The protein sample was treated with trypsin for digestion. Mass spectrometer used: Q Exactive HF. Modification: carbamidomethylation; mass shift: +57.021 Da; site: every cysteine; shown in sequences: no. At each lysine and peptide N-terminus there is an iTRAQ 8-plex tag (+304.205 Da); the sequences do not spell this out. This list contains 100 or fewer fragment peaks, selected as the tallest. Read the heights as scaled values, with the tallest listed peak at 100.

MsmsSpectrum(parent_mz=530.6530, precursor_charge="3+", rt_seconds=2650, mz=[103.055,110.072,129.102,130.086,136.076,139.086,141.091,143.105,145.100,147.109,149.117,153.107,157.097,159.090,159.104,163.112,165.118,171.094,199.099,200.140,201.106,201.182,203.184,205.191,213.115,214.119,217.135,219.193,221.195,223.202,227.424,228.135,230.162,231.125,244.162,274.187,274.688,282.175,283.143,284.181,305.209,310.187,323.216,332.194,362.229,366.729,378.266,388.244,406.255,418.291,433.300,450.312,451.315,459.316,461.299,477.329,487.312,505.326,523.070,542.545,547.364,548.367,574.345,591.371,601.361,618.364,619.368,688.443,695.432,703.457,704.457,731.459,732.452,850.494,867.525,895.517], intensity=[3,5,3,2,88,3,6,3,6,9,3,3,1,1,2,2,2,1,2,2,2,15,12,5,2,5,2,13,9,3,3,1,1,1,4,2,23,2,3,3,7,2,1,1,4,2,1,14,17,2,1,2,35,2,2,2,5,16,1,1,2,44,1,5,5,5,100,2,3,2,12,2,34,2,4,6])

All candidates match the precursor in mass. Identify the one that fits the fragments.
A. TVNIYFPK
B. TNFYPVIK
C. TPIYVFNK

Answer: A, TVNIYFPK. The number of matched b and y ions is 9 for A, 2 for B and 2 for C.

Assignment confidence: 0.99
What each peak is:
136.076 → immonium Y
200.140 → NI-CO internal
214.119 → VN internal
228.135 → NI internal
274.688 → y2²⁺
305.209 → intact tag
378.266 → a1
406.255 → b1
451.315 → y1
477.329 → a2
487.312 → b2-H2O
505.326 → b2
548.367 → y2
591.371 → a3
601.361 → b3-H2O
619.368 → b3
695.432 → y3
704.457 → a4
732.452 → b4
895.517 → b5